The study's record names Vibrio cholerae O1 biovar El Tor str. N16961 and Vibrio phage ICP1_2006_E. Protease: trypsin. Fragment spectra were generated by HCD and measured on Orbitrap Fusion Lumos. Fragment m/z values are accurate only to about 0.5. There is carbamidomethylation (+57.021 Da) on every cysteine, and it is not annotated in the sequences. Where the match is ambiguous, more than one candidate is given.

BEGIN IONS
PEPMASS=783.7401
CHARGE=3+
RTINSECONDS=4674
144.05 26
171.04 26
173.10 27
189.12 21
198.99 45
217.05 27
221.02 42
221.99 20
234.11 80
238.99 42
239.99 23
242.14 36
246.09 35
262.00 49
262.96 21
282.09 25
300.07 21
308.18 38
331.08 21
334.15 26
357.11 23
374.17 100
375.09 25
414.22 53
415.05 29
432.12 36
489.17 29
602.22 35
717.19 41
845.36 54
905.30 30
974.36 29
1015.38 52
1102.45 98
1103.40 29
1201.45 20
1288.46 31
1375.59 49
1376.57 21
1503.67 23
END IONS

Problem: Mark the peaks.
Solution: y(3)+ (374.17), y(4)+ (489.17), y(5)+ (602.22), y(6)+ (717.19), y(7)+ (845.36), y(9)+ (1015.38), y(10)+ (1102.45), y(11)+ (1201.45), y(12)+ (1288.46), y(13)+ (1375.59), y(14)+ (1503.67), b(2)+ (217.05), b(10)+ (974.36), b(2)-H2O+ (198.99), b(3)-H2O+ (300.07), a(2)+ (189.12), y(3)-NH3+ or b(4)-H2O+ (357.11), y(10)+ isotope (1103.40), y(13)+ isotope (1376.57)

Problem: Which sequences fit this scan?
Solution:
- DTTGTGLSLQSSVSGIQDIDARK (confidence 0.98)

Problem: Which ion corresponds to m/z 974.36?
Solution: m/z 974.36 is assigned as b(10)+, that is, the first 10 residues (DTTGTGLSLQ), charge 1+.